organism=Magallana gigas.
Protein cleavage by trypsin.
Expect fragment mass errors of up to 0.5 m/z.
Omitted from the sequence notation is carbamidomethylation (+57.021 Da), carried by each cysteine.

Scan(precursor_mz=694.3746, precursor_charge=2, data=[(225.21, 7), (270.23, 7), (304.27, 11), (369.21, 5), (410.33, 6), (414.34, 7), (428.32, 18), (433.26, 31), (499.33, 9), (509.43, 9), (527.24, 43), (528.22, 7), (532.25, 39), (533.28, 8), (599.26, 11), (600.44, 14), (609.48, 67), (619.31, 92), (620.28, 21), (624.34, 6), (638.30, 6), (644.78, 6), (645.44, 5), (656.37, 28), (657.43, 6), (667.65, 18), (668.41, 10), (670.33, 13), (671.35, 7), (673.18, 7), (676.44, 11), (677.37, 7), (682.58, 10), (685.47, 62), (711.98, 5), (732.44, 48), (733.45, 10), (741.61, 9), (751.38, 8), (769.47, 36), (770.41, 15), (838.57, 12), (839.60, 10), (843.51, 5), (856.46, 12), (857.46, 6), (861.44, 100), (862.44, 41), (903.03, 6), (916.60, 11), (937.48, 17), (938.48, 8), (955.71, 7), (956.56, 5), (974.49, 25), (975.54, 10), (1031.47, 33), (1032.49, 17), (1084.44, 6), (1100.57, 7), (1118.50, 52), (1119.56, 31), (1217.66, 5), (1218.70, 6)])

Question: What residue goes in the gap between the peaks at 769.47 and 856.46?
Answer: The separation is 86.99, consistent with serine (S) at residue mass 87.03.

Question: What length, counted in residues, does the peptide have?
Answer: Peptide length = 13 residues.

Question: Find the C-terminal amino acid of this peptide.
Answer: R (arginine).

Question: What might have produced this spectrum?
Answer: VAVSGIELSVEER
Estimated probability: 0.99

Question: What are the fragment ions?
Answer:
304.27 → y2
433.26 → y3
532.25 → y4
619.31 → y5
732.44 → y6
861.44 → y7
974.49 → y8
1031.47 → y9
1118.50 → y10
1217.66 → y11
609.48 → y11^2
644.78 → y12^2
270.23 → b3
414.34 → b5
527.24 → b6
656.37 → b7
769.47 → b8
856.46 → b9
1084.44 → b11
843.51 → y7-H2O
1100.57 → y10-H2O
600.44 → y11-H2O^2
638.30 → b7-H2O
751.38 → b8-H2O
937.48 → b10-H2O
499.33 → a6
685.47 → parent-H2O^2
528.22 → b6 13C
533.28 → y4 13C
620.28 → y5 13C
657.43 → b7 13C
733.45 → y6 13C
770.41 → b8 13C
857.46 → b9 13C
862.44 → y7 13C
938.48 → b10-H2O 13C
975.54 → y8 13C
1032.49 → y9 13C
1119.56 → y10 13C

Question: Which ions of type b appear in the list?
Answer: b3, b5, b6, b7, b8, b9 and b11.

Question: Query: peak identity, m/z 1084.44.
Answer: The identity of the m/z 1084.44 peak is b11: the first 11 residues (VAVSGIELSVE), charge 1+.